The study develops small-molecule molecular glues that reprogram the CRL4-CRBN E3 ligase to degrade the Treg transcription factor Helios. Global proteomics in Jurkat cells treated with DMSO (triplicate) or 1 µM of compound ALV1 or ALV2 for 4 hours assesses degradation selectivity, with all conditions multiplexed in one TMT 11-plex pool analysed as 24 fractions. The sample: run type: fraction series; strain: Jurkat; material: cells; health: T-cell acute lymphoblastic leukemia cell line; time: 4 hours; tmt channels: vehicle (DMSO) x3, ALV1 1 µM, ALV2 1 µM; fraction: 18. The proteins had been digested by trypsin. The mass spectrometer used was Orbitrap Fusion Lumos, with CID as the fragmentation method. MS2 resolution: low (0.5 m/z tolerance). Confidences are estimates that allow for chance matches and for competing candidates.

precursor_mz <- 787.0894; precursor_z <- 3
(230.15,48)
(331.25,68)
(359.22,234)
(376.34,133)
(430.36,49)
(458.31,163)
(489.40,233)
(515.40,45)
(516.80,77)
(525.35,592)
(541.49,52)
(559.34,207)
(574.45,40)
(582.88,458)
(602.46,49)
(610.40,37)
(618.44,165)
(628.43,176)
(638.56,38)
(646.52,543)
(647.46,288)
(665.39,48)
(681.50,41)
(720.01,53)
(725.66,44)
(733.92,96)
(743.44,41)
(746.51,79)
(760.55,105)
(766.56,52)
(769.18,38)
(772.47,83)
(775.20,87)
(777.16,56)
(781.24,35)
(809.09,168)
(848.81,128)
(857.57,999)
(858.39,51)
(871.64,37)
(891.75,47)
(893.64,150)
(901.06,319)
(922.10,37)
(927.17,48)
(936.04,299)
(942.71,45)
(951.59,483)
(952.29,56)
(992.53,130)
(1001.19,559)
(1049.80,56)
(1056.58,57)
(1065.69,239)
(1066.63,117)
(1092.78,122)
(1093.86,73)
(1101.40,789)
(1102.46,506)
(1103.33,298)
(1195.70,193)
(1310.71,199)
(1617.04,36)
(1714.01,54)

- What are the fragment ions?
  331.25 [a1] | 359.22 [b1] | 376.34 [y1] | 430.36 [a2] | 458.31 [b2] | 489.40 [y2] | 541.49 [b3-H2O] | 559.34 [b3] | 582.88 [y7²⁺] | 618.44 [y3] | 628.43 [b4-H2O] | 638.56 [y8-H2O²⁺] | 646.52 [b4] | 733.92 [b11²⁺] | 743.44 [b5] | 746.51 [y4] | 760.55 [y10²⁺] | 781.24 [precursor-H2O³⁺] | 809.09 [y11²⁺] | 848.81 [y12-H2O²⁺ or y12-NH3²⁺] | 857.57 [y12²⁺] | 871.64 [b13²⁺] | 893.64 [y5] | 901.06 [y13²⁺] | 927.17 [b14-H2O²⁺] | 936.04 [b14²⁺] | 942.71 [y14-H2O²⁺] | 951.59 [y14²⁺] | 1001.19 [y15²⁺] | 1049.80 [y6] | 1195.70 [b9] | 1310.71 [b10] | 1617.04 [y11] | 1714.01 [y12]

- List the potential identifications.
  1. (+229.16)-EVTSPPPEEDRFQELK(+229.16) [very strong]

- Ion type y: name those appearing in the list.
  y1, y2, y3, y4, y5, y6, y7, y10, y11, y12, y13, y14 and y15.

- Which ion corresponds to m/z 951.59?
  At m/z 951.59 the ion is y14²⁺, which denotes the last 14 residues (TSPPPEEDRFQELK), charge 2+.

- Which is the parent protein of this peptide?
  BLOC-2 complex member HPS5 (HPS5, Q9UPZ3), residues 599 to 614.